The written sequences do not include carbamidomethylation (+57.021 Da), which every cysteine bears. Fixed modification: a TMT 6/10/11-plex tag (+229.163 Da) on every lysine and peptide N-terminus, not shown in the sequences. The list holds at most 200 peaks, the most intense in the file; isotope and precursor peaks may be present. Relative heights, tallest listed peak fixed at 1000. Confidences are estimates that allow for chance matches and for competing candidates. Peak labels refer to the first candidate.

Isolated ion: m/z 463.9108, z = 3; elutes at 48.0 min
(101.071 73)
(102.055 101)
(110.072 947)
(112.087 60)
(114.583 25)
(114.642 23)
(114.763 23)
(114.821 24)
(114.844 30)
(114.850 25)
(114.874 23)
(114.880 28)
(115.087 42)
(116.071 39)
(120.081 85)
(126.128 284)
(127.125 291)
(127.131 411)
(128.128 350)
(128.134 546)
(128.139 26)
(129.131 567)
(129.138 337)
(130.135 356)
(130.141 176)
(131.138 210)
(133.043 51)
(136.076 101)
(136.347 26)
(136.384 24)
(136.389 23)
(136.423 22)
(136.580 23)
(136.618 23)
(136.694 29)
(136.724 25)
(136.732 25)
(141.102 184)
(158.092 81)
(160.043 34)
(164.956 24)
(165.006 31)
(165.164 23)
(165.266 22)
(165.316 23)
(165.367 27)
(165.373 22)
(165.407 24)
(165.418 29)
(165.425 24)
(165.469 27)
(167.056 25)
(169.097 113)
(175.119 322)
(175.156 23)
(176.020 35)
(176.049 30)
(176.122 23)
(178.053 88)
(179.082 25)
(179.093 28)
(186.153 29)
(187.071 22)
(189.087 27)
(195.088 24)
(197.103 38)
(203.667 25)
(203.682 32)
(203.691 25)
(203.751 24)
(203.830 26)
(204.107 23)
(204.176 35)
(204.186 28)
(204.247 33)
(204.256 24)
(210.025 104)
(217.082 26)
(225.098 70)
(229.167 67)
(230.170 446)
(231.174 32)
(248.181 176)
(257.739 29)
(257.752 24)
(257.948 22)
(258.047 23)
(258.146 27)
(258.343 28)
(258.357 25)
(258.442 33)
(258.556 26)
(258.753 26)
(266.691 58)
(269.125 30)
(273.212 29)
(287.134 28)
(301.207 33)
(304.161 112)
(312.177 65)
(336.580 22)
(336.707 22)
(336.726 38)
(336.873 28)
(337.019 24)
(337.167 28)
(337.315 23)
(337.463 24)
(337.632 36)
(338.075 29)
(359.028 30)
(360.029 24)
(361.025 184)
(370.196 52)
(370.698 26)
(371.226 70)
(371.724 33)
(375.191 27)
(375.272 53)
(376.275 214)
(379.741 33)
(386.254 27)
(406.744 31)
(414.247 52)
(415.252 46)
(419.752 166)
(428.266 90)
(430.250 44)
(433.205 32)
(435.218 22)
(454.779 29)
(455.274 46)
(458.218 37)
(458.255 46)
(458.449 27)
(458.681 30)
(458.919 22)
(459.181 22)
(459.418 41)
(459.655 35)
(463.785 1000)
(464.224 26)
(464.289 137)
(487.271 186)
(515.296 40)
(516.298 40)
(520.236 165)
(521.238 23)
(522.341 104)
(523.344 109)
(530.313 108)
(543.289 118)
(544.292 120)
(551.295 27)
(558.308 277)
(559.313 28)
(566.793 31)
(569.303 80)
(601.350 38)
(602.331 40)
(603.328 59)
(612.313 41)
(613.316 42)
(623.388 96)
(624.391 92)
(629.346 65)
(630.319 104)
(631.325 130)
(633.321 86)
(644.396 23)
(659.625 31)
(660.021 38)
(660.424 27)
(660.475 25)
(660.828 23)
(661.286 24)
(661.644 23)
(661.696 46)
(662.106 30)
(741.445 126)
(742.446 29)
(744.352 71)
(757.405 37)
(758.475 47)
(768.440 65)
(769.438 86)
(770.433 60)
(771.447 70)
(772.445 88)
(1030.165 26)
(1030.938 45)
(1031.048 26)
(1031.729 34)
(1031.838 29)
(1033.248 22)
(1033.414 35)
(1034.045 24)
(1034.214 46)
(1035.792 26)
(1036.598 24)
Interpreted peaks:
  175.12 y1 +R
  304.16 y2 +E
  433.21 y3 +E
  520.24 y4 +S
  633.32 y5 +L
  301.21 b1 +A
  430.25 b2 +E
  487.27 b3 +G
  558.31 b4 +A
  629.35 b5 +A
  757.41 b6 +Q
  158.09 y1-NH3
  287.13 y2-NH3
  744.35 y6-NH3
  273.21 a1
  530.31 a4
  601.35 a5
  101.07 immonium Q
  102.06 immonium E
  112.09 immonium R-NH3
  230.17 whole tag
  126.13 reporter
  127.13 reporter
  127.13 reporter
  128.13 reporter
  128.13 reporter
  128.14 reporter
  129.13 reporter
  129.14 reporter
  130.14 reporter
  130.14 reporter
  131.14 reporter
  231.17 whole tag isotope
  521.24 y4 isotope
  559.31 b4 isotope
ID: AEGAAQLSEER - secure, 99%
Monoisotopic mass: 1388.7099 Da
Mass error: +0.5 ppm
Share of listed intensity explained: 39%
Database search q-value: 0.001
From protein: Bcl-2-like protein 13 (Bcl2l13, P59017)
Precursor neutral mass: 1388.711 Da
Order not shown by the fragments: none
Probable co-eluting peptide: GGAESHTFK/3 at m/z 464.59, with y1 376.28, b3 415.25, y2 523.34, b4 544.29, y3 624.39, b5 631.33

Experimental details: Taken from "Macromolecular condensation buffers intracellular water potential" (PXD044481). The sample originates from Mus musculus. Sample conditions: material: primary lung fibroblasts; tmt channels: control, hypoosmotic, hyperosmotic, low temperature, high temperature (duplicates) mixed in one run. The sample was digested using trypsin. Measured on Q Exactive (HCD).